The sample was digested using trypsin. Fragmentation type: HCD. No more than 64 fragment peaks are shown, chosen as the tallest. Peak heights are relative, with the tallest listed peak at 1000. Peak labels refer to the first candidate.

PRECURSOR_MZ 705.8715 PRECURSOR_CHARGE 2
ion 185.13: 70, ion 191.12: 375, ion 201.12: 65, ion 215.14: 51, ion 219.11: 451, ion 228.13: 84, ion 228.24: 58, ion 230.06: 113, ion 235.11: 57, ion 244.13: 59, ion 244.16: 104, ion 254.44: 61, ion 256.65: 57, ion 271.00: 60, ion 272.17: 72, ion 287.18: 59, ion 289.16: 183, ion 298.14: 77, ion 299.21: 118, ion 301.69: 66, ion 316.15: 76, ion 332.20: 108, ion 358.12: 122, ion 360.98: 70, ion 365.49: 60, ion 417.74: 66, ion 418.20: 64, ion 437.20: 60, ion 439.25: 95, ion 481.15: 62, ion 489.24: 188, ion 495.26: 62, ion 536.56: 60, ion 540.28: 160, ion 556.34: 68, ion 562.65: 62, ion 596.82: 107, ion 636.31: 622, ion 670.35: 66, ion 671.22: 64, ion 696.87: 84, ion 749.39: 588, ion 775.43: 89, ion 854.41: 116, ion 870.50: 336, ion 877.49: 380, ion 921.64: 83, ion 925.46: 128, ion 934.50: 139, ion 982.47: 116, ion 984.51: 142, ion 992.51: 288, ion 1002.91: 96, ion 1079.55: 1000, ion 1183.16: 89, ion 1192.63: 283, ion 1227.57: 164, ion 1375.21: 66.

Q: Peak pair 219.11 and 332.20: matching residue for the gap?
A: A difference of 113.09 is observed; it matches leucine or isoleucine (L/I), residue mass 113.08.

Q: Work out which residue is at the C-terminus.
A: The residue is arginine (R).

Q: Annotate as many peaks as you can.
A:
289.16	y3
418.20	y4
489.24	y5
636.31	y6
749.39	y7
877.49	y8
439.25	y8 2+
992.51	y9
1079.55	y10
540.28	y10 2+
1192.63	y11
596.82	y11 2+
670.35	y12 2+
219.11	b2
332.20	b3
775.43	b7
191.12	a2
696.87	precursor-H2O 2+
201.12	int(IS)
244.13	int(DK)
298.14	int(ISD-H2O)
316.15	int(ISD)

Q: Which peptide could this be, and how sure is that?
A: AFISDKLFAEGGR
Assignment confidence: almost certain, 99%